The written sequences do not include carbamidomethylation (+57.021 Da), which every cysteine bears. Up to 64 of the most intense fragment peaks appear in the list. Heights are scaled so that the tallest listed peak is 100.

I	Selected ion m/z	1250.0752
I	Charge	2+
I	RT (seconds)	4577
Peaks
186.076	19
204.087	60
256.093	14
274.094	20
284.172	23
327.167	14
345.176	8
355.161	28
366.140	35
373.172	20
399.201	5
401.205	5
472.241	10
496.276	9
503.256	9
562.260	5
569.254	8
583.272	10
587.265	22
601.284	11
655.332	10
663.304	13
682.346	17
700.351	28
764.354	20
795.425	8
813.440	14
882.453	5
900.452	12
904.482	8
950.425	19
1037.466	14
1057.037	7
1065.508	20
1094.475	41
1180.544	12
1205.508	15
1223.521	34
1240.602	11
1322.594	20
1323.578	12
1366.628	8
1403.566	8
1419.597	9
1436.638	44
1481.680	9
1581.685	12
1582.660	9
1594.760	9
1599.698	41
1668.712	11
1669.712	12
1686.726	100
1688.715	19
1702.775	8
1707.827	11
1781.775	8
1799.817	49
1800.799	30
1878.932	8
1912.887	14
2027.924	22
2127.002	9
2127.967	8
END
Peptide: ADSVVDLLSYNVQ[Deamidated]GSGETTYDHK
Estimated probability: 99%
Competing matches: none in contention
Modified residues: deamidation on Q13
Molecular formula: C107H163N27O42
Calculated monoisotopic mass: 2498.1449 Da
Precursor error: -3.6 ppm
Bonds covered: 17 of 22
Protein's organism: Homo sapiens
Annotated peaks:
b3-H2O 256.09
y2 284.17
a4 345.18
b4-H2O 355.16
b4 373.17
y3 399.20
DSVV internal 401.21
b5 472.24
y4 562.26
b6-H2O 569.25
b6 587.27
y5 663.30
b7-H2O 682.35
b7 700.35
y6 764.35
b8-H2O 795.43
b8 813.44
b9-H2O 882.45
b9 900.45
y8 950.43
y9 1037.47
y10 1094.48
y11-H2O 1205.51
y11 1223.52
y12 1322.59
y13-NH3 1419.60
y13 1436.64
y14-H2O 1581.69
y14-NH3 1582.66
y14 1599.70
y15-H2O 1668.71
y15-NH3 1669.71
y15 1686.73
y16-H2O 1781.78
y16 1799.82
y17 1912.89
y18 2027.92
y19 2127.00

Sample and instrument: The sample derives from Homo sapiens. Conditions of this sample: material: depleted plasma; treatment: adalimumab; clinical group: axial spondyloarthritis, non-responder. Protease: trypsin. Instrument for these spectra: Q Exactive HF.